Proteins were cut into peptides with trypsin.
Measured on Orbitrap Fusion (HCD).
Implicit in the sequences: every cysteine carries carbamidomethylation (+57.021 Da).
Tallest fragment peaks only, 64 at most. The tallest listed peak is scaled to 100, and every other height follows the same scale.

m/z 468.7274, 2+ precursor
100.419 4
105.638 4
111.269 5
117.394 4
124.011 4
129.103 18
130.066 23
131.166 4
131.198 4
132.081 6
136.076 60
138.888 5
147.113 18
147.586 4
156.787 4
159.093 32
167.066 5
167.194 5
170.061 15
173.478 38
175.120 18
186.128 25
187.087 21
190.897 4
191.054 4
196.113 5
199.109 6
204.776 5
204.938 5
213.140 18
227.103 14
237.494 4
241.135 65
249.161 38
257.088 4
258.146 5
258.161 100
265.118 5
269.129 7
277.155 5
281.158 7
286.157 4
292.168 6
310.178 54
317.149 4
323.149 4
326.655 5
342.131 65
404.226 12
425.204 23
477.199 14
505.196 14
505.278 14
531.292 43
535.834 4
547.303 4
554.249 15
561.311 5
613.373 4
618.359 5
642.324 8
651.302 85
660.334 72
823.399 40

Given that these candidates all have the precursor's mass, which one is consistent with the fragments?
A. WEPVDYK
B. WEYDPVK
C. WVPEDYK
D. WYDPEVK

Pick C, WVPEDYK. b and y ions that find a matching peak: 3 for A, 1 for B, 6 for C and 1 for D.

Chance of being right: 0.99
Ion assignments: 147.113 = y(1), 310.178 = y(2), 425.204 = y(3), 554.249 = y(4), 651.302 = y(5), 286.157 = b(2), 129.103 = y(1)-H2O, 292.168 = y(2)-H2O, 317.149 = y(5)-H2O++, 258.161 = a(2), 342.131 = internal-PED, 505.196 = internal-PEDY, 136.076 = immonium Y, 159.093 = immonium W